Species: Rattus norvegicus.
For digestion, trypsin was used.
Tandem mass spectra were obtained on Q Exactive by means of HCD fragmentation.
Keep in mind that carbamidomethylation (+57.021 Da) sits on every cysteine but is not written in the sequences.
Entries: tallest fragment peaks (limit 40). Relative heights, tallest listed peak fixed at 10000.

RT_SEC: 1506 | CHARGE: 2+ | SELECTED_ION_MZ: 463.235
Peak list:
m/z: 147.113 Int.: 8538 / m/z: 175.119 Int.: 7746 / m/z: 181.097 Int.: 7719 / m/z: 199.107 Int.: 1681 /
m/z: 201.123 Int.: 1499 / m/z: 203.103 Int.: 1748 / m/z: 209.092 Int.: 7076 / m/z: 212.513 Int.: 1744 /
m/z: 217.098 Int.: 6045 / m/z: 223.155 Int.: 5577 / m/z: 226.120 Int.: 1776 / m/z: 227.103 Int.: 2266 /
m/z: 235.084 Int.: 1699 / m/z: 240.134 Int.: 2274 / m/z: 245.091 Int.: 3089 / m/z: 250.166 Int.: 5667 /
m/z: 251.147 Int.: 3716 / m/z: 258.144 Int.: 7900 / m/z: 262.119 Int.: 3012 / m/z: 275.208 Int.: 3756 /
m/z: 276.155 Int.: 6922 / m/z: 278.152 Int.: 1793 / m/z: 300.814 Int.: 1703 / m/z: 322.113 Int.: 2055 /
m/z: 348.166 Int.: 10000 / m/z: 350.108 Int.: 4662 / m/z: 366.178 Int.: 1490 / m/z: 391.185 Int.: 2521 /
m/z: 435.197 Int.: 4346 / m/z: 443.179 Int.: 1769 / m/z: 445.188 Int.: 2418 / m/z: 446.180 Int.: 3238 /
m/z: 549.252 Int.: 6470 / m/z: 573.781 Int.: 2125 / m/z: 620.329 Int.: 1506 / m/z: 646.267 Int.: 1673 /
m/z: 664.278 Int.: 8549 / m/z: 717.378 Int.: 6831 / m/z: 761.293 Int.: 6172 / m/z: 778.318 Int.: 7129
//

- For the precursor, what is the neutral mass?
  924.455 Da, obtained as 2 × (m/z − 1.00728).

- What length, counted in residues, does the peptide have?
  Residue count: 8.

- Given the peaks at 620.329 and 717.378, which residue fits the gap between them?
  Here the gap is 97.049, a match for proline (P) with its residue mass of 97.053.

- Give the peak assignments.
  147.113 -> y(1); 275.208 -> y(2); 620.329 -> y(5); 717.378 -> y(6); 209.092 -> b(2); 181.097 -> a(2); 278.152 -> a(3); 443.179 -> int(PETD)

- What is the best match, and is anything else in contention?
  (pyro)-QPPETDKK
Estimated confidence: 0.99
Further peaks fit a co-eluting peptide: FNDGTDEK (2+, m/z 463.20): 262.119 -> b(2); 276.155 -> y(2); 391.185 -> y(3); 549.252 -> y(5); 664.278 -> y(6); 778.318 -> y(7)